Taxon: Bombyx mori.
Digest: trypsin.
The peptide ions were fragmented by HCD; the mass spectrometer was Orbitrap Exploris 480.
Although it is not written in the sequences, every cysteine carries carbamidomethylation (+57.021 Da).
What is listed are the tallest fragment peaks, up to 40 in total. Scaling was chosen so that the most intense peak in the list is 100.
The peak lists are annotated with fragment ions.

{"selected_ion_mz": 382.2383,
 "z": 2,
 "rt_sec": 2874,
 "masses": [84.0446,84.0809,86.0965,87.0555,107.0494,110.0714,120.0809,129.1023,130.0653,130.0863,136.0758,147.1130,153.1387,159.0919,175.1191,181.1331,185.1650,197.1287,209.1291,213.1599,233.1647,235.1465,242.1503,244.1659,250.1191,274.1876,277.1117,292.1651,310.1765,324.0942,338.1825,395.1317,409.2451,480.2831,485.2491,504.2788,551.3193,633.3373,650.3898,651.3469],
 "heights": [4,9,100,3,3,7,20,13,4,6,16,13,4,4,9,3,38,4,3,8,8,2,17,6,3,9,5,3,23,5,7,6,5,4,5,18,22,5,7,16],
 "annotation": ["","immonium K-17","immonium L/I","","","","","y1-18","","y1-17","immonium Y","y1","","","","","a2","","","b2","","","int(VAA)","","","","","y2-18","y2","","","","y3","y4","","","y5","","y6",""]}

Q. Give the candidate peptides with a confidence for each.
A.
* LVAAVYK (99%)

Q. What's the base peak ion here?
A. The peak at m/z 86.0965 comes from immonium L/I, that is, the immonium ion of leucine or isoleucine.

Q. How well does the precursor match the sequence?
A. theoretical_mz=382.2393; error=-2.5 ppm.

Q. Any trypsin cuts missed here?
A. Count: 0.

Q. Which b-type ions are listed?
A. b2.